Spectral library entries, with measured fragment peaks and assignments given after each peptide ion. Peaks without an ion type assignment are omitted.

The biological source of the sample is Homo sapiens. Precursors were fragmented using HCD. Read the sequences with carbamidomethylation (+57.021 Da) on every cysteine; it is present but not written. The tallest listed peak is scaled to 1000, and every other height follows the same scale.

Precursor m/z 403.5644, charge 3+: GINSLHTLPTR
(837.493 49) (y7)
(724.410 382) (y6)
(707.385 37) (y6-NH3)
(706.399 78) (y6-H2O)
(604.321 49) (b6-H2O)
(587.352 531) (y5)
(519.789 329) (y9(2+))
(511.279 184) (y9-NH3(2+))
(510.784 141) (y9-H2O(2+))
(486.304 163) (y4)
(462.767 74) (y8(2+))
(453.760 60) (y8-H2O(2+))
(452.224 54) (NSLH internal)
(419.251 52) (y7(2+))
(410.246 57) (y7-H2O(2+))
(373.220 288) (y3)
(362.709 313) (y6(2+))
(356.193 53) (y3-NH3)
(353.704 207) (y6-H2O(2+))
(338.181 30) (SLH internal)
(315.166 64) (INS internal)
(297.156 55) (INS-H2O internal)
(251.151 56) (LH internal)
(239.114 31) (HT internal)
(202.083 103) (NS internal)
(201.124 28) (SL internal)
(175.119 147) (y1)
(174.088 47) (NS-CO internal)
(173.129 53) (SL-CO internal)
(171.113 114) (b2)
(143.118 1000) (a2)
(110.072 219) (imm(H))
How sure: 99%

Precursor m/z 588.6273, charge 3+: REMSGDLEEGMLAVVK
(1105.459 57) (b10 13C)
(1104.459 49) (b10)
(975.516 97) (y9)
(957.508 51) (y9-H2O)
(918.397 270) (b8)
(890.408 28) (a8)
(846.473 313) (y8)
(828.462 52) (y8-H2O)
(789.352 438) (b7)
(717.432 348) (y7)
(676.271 1000) (b6)
(660.410 86) (y6)
(561.242 29) (b5)
(529.370 195) (y5)
(504.224 27) (b4)
(459.703 28) (b8(2+))
(417.190 56) (b3)
(416.287 141) (y4)
(373.187 28) (GMLA internal)
(345.249 73) (y3)
(259.092 65) (EE internal)
(246.181 143) (y2)
(243.133 57) (LE internal)
(241.081 48) (EE-H2O internal)
(215.138 56) (LE-CO internal)
(147.113 124) (y1)
(130.086 70) (y1-NH3)
(129.102 113) (y1-H2O)
How sure: 99%

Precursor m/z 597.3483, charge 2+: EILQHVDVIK
(1047.587 149) (b9)
(951.567 459) (y8)
(934.493 133) (b8)
(917.484 119) (b8-NH3)
(916.494 259) (b8-H2O)
(838.478 142) (y7)
(835.434 102) (b7)
(821.465 260) (y7-NH3)
(817.425 247) (b7-H2O)
(710.420 686) (y6)
(702.401 85) (b6-H2O)
(603.316 94) (b5-H2O)
(588.341 461) (p-H2O(2+))
(573.361 151) (y5)
(476.284 350) (y8(2+))
(474.293 259) (y4)
(451.229 141) (HVDV internal)
(411.227 101) (y7-NH3(2+))
(410.737 131) (y7-H2O(2+))
(359.266 151) (y3)
(355.714 113) (y6(2+))
(260.196 147) (y2)
(243.133 335) (b2)
(242.149 63) (LQ internal)
(225.122 72) (b2-H2O)
(215.139 1000) (a2)
(147.112 430) (y1)
(130.086 265) (y1-NH3)
(129.102 133) (y1-H2O)
(110.071 578) (imm(H))
How sure: 99%

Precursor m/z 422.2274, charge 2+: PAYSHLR
(746.393 551) (y6)
(675.357 1000) (y5)
(658.335 36) (y5-NH3)
(512.292 303) (y4)
(425.264 51) (y3)
(288.203 42) (y2)
(175.119 133) (y1)
(169.097 564) (b2)
(158.092 22) (y1-NH3)
(141.102 667) (a2)
(136.076 58) (imm(Y))
(110.072 21) (imm(H))
How sure: 99%

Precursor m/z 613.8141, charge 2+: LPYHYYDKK
(1113.538 171) (y8)
(1080.514 154) (b8)
(1016.479 387) (y7)
(952.418 433) (b7)
(853.417 496) (y6)
(839.330 260) (PYHYYD internal)
(724.306 67) (PYHYY internal)
(716.359 282) (y5)
(674.329 158) (b5)
(604.811 163) (p-H2O(2+))
(579.223 291) (HYYD internal)
(557.272 1000) (y8(2+))
(553.299 177) (y4)
(548.758 57) (y8-NH3(2+))
(548.267 180) (y8-H2O(2+))
(535.288 51) (y4-H2O)
(511.267 58) (b4)
(508.745 132) (y7(2+))
(464.193 165) (YHY internal)
(427.214 241) (y6(2+))
(418.208 134) (y6-H2O(2+))
(398.182 216) (PYH internal)
(390.237 63) (y3)
(301.129 325) (YH internal)
(275.208 683) (y2)
(273.133 56) (YH-CO internal)
(261.123 68) (PY internal)
(258.181 38) (y2-NH3)
(257.197 121) (y2-H2O)
(244.130 57) (DK internal)
(233.128 205) (PY-CO internal)
(211.144 293) (b2)
(183.149 279) (a2)
(147.113 448) (y1)
(136.076 137) (imm(Y))
(130.086 241) (y1-NH3)
(129.102 605) (y1-H2O)
(110.071 232) (imm(H))
How sure: 99%